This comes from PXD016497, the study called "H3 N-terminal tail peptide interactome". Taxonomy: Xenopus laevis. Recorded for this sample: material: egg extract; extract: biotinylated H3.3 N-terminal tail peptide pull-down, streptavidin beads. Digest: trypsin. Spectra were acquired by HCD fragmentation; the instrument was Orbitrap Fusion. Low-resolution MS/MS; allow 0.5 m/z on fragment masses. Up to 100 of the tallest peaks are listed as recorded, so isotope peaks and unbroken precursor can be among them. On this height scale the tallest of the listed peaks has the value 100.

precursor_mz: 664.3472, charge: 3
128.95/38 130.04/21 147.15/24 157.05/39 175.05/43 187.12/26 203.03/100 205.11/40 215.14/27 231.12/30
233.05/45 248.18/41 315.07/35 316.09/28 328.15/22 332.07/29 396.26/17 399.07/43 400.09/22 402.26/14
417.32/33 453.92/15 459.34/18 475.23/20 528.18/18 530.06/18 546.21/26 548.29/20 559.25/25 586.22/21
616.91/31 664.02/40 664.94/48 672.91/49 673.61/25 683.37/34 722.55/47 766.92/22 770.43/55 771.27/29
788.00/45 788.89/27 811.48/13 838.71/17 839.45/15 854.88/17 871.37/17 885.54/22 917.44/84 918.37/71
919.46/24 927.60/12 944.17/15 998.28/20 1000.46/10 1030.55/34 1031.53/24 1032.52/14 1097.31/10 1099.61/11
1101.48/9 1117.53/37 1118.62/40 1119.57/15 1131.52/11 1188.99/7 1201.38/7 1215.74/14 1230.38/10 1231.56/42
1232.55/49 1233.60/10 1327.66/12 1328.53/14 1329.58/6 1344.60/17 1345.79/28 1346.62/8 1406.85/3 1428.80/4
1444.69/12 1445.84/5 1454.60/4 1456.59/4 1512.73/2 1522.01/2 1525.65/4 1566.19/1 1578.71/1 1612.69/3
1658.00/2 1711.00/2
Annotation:
- y(1), 147.15
- y(2), 248.18
- y(4), 475.23
- y(5), 546.21
- y(6), 683.37
- y(7), 770.43
- y(8), 917.44
- y(8)²⁺, 459.34
- y(9), 1030.55
- y(10), 1117.53
- y(10)²⁺, 559.25
- y(11), 1231.56
- y(12), 1344.60
- y(12)²⁺, 672.91
- y(13)²⁺, 722.55
- y(14)²⁺, 788.00
- y(15)²⁺, 838.71
- b(2), 203.03
- b(4), 417.32
- b(5), 548.29
- y(2)-NH3, 231.12
- y(10)-H2O, 1099.61
- y(12)-NH3, 1327.66
- y(15)-H2O, 1658.00
- b(13)-NH3, 1428.80
- a(2), 175.05
- y(7) iso1, 771.27
- y(9) iso1, 1031.53
Leading candidate: SDLTMVLNSIFSHAQVTK
Estimated confidence: 99%
Alternatives: none in contention
Calculated mass: 1990.0194 Da; Precursor mass error: +0.2 ppm; Share of listed intensity explained: 43%; Bond coverage: 15 of 17; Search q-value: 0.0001